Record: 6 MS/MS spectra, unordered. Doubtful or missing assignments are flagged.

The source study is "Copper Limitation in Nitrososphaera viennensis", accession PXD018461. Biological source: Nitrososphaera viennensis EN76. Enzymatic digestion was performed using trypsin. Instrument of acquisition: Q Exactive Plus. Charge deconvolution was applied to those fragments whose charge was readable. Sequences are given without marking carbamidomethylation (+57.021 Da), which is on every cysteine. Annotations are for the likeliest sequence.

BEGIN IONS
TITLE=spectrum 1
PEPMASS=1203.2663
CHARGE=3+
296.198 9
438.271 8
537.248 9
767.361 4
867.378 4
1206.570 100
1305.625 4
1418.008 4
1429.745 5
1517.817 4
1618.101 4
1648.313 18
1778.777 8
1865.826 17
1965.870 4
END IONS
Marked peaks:
mz,ion
537.248,y(5)
767.361,y(7) +MV
1206.570,y(11)
1305.625,y(12) +V
1778.777,y(16)
1865.826,y(17) +S
296.198,b(3)-H2O
438.271,int(PLLN)
Assignment: ITVPLLNLVADEDHLVSPECSVPLNDMVSSTDK - 60%

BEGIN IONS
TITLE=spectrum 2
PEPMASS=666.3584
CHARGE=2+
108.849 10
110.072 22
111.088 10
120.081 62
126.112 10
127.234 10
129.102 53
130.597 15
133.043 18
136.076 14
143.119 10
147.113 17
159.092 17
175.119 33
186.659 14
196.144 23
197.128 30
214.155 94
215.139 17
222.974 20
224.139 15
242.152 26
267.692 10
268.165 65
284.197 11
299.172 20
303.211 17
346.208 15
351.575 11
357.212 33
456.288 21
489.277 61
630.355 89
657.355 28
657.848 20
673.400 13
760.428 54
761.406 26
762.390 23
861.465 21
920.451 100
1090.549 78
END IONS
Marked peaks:
mz,ion
175.119,y(1) +R
489.277,y(5)
673.400,y(7) +AI
760.428,y(8) +S
920.451,y(9) +C
1090.549,y(11) +GL
242.152,b(2) +QL
299.172,b(3) +G
224.139,b(2)-H2O
214.155,a(2)
657.355,precursor-H2O 2+
657.848,precursor-NH3 2+
284.197,int(LGL)
357.212,int(IAAT)
133.043,immonium C(cam)
Assignment: QLGLCSAIAATAR - 99%
PTMs: only the fixed ones
Precursor mass error: -0.4 ppm
Residues the ladder does not order: Q1-L2, A7-I8, A9-A12

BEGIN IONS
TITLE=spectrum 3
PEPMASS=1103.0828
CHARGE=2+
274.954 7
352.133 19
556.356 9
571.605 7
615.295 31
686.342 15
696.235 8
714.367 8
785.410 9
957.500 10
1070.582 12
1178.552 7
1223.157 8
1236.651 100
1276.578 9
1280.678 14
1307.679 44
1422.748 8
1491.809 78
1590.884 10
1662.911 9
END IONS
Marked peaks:
mz,ion
1236.651,y(11)
1307.679,y(12) +A
1491.809,y(14) +AI
1590.884,y(15) +V
615.295,b(6)
714.367,b(7) +V
785.410,b(8) +A
Assignment: VDDTLAVAIAGQLSDAEYLIK - 90%
PTMs: none
Precursor mass error: -3.0 ppm
Residues the ladder does not order: V1-A6, G11-K21

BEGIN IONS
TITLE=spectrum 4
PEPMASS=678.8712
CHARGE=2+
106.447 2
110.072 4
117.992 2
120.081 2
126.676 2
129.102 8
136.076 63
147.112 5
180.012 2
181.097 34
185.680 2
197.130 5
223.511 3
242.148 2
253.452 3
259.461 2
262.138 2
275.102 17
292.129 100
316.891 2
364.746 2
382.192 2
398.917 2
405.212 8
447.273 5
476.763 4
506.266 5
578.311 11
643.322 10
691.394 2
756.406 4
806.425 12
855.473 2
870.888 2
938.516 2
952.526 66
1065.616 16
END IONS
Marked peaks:
mz,ion
147.112,y(1) +K
262.138,y(2) +D
506.266,y(4) +ML
643.322,y(5) +H
756.406,y(6) +I
855.473,y(7) +V
952.526,y(8) +P
476.763,y(8) 2+
1065.616,y(9) +L
292.129,b(2) +YQ
405.212,b(3) +L
129.102,y(1)-H2O
275.102,b(2)-NH3
197.130,int(PV)
242.148,int(QL)
382.192,int(IHM)
447.273,int(PVIH)
578.311,int(PVIHM)
691.394,int(PVIHML)
110.072,immonium H
136.076,immonium Y
Assignment: YQLPVIHMLDK - 99%
PTMs: none
Precursor mass error: +0.5 ppm
Residues the ladder does not order: Y1-Q2, M8-L9

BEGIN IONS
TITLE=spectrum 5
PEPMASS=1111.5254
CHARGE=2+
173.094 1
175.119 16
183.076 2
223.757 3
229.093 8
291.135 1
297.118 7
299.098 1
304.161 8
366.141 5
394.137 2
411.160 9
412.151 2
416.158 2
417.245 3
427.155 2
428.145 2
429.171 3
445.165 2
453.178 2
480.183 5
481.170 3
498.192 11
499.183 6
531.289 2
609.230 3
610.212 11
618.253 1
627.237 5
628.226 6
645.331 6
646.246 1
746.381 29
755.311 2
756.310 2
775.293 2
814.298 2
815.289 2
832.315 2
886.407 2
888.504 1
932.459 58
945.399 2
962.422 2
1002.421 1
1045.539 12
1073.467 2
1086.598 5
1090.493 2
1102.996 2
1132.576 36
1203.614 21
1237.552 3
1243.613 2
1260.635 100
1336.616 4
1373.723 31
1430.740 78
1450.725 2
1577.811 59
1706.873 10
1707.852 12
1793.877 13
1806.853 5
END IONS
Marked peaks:
mz,ion
175.119,y(1) +R
304.161,y(2) +E
417.245,y(3) +I
531.289,y(4) +N
645.331,y(5) +N
746.381,y(6) +T
932.459,y(7) +W
1045.539,y(8) +I
1132.576,y(9) +S
1203.614,y(10) +A
1260.635,y(11) +G
1373.723,y(12) +L
1430.740,y(13) +G
1577.811,y(14) +F
1793.877,y(16) +SE
429.171,b(4)
962.422,b(9)
1243.613,y(11)-NH3
183.076,b(2)-H2O
297.118,b(3)-H2O
411.160,b(4)-H2O
412.151,b(4)-NH3
498.192,b(5)-H2O
499.183,b(5)-NH3
627.237,b(6)-H2O
628.226,b(6)-NH3
775.293,b(7)-NH3
832.315,b(8)-NH3
945.399,b(9)-NH3
1002.421,b(10)-NH3
173.094,a(2)
229.093,int(NN)
445.165,int(NNSE)
Assignment: EANNSEFGLGASIWTNNIER - 99%
PTMs: none
Precursor mass error: -1.7 ppm
Residues the ladder does not order: E1-N4, S5-E6

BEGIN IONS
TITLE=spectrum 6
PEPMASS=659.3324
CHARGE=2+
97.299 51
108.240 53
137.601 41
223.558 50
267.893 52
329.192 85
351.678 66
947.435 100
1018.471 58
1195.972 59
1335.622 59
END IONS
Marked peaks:
mz,ion
329.192,y(3) +PGR
947.435,y(9)
1018.471,y(10) +A
Assignment: ISVASNVCGTPGR - 90%
PTMs: only the fixed ones
Precursor mass error: -0.3 ppm
Residues the ladder does not order: I1-V3, S5-T10, P11-R13